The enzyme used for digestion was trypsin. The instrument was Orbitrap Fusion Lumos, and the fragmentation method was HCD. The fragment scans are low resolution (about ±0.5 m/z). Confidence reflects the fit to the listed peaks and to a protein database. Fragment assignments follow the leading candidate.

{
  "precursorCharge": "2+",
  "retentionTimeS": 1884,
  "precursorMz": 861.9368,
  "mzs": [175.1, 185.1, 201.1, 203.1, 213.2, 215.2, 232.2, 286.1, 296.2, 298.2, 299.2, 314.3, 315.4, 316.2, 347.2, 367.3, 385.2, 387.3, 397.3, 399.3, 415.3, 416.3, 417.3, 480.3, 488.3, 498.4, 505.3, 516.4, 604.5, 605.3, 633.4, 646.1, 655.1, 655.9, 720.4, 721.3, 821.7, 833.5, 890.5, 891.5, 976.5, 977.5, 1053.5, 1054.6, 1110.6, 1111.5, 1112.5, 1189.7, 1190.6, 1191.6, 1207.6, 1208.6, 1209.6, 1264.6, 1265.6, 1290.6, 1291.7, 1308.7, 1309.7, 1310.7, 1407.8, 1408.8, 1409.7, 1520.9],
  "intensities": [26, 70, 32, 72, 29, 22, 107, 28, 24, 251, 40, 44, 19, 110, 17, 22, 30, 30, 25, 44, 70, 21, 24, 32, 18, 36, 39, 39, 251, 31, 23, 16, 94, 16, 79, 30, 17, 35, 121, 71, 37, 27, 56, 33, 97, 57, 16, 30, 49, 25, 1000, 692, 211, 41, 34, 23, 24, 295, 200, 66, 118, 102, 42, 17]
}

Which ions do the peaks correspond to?
y_2 +GR 232.2
y_3 +D 347.2
y_5 +SA 505.3
y_6 +Q 633.4
y_7 +S 720.4
y_8^2 +L 417.3
y_10 +YG 1053.5
y_11 +G 1110.6
y_12 +P 1207.6
y_12^2 604.5
y_13 +T 1308.7
y_13^2 655.1
y_14 +V 1407.8
b_2 +TT 203.1
b_3 +I 316.2
b_4 +V 415.3
b_5 +T 516.4
y_2-NH3 215.2
y_12-H2O 1189.7
y_13-H2O 1290.6
y_13-NH3 1291.7
b_2-H2O 185.1
b_3-H2O 298.2
b_4-H2O 397.3
b_5-H2O 498.4
a_4 387.3
y_9 or b_9 890.5
b_4+i 416.3
y_7+i 721.3
y_10+i 1054.6
y_11+i 1111.5
y_12+i 1208.6
y_13+i 1309.7
y_14+i 1408.8

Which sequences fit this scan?
TTIVTPGYGLSQSADGR
Match confidence: confident